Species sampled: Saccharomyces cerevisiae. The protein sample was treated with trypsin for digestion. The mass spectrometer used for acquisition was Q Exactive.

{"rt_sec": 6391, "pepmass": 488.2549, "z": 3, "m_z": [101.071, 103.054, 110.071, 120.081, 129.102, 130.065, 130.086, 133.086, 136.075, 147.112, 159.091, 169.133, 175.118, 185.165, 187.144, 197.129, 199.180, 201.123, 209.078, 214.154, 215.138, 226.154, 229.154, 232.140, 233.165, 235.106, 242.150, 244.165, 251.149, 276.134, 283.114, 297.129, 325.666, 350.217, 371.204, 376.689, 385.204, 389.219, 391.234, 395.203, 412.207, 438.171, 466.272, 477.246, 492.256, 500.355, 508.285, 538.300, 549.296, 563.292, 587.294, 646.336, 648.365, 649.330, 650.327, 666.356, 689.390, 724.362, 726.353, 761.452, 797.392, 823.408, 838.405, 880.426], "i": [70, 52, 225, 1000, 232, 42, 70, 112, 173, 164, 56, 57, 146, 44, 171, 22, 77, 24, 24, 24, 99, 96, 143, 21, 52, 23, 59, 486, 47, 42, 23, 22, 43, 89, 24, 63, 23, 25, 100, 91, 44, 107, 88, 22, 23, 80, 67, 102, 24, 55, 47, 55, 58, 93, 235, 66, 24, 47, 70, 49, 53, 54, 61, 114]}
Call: VIHGQDFQFFPK
How sure: very strong
Other candidates: n/a
Calculated mass: 1461.7405 Da
Mass error: +1.6 ppm
Backbone bonds with an ion: 7 of 11
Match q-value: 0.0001
From protein: ISWI chromatin-remodeling complex ATPase ISW2 (ISW2, Q08773)
Protein positions: 785-796
Species: Saccharomyces cerevisiae
Neutral mass: 1461.743 Da
Order not fixed by the main ion series: V1-H3, G4-D6
Peaks accounted for: 147.112 y1, 244.165 y2, 391.234 y3, 538.300 y4, 666.356 y5, 350.217 b3, 650.327 b6, 325.666 b6²⁺, 797.392 b7, 129.102 y1-H2O, 130.086 y1-NH3, 226.154 y2-H2O, 649.330 y5-NH3, 185.165 a2, 251.149 internal IH, 276.134 internal FQ, 438.171 internal HGQD, 101.071 Imm-Q, 110.071 Imm-H, 120.081 Imm-F